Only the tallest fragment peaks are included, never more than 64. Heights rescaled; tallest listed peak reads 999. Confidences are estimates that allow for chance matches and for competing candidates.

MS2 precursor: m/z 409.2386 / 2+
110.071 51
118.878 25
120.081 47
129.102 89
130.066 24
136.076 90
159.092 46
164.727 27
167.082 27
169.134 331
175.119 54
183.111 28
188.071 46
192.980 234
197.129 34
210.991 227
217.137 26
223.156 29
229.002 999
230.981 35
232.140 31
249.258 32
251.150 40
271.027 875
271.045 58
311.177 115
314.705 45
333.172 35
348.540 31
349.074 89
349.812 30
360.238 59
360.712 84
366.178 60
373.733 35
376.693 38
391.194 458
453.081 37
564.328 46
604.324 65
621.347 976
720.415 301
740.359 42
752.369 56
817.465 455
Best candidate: PVGGFKGR
Confidence in the match: 99%
Molecular formula: C37H60N12O9
Monoisotopic mass: 816.4606 Da
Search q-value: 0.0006
From protein: Plectin (PLEC, Q15149)
Protein positions: 3379-3386
Species: Homo sapiens
Order not fixed by the main ion series: none
Fragment matches:
y1+ 175.119
y2+ 232.140
y3+ 360.238
y5+ 564.328
y6+ 621.347
y7+ 720.415
y7++ 360.712
b2+ 197.129
b4+ 311.177
y6-NH3+ 604.324
a2+ 169.134
precursor+ 817.465
Imm-F 120.081

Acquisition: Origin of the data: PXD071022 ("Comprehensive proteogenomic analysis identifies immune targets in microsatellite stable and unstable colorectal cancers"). The sample was obtained from Homo sapiens. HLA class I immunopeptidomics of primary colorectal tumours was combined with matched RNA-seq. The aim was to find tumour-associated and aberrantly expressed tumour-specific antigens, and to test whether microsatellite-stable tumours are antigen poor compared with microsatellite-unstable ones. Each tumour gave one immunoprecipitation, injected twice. Sample preparation did not include digestion with a protease. Analysis was carried out on Orbitrap Ascend.